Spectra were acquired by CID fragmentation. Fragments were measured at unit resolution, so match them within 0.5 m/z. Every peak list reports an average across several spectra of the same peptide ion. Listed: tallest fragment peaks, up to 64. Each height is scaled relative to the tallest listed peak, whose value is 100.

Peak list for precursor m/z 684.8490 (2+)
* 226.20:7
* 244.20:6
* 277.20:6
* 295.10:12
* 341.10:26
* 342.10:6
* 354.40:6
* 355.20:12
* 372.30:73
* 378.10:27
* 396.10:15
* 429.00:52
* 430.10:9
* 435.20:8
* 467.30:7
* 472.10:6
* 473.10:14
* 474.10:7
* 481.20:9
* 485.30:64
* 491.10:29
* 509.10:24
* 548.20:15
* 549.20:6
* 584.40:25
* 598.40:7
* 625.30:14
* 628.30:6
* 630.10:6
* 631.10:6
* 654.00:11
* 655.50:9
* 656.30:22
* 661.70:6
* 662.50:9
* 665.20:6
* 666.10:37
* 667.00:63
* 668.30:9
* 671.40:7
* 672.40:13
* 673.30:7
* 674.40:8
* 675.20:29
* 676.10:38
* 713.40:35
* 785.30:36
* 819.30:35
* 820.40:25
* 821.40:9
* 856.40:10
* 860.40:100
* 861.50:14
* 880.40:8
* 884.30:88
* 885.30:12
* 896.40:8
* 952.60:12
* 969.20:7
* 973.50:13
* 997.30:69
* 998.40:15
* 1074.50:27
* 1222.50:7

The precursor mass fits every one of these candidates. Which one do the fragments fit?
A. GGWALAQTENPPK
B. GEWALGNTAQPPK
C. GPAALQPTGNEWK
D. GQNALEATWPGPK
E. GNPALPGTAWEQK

It's A: GGWALAQTENPPK.

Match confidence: near certain, 99%
Assignments: y2 at 244.20 | y3 at 341.10 | y5 at 584.40 | y8 at 884.30 | y9 at 997.30 | b4 at 372.30 | b5 at 485.30 | b8 at 785.30 | b12 at 1222.50 | y2-H2O at 226.20 | y6-NH3 at 668.30 | b5-H2O at 467.30 | b9-H2O at 896.40 | y12^2+ or a7 at 656.30 | precursor-H2O^2+ at 676.10 | y8 iso1 at 885.30 | y9 iso1 at 998.40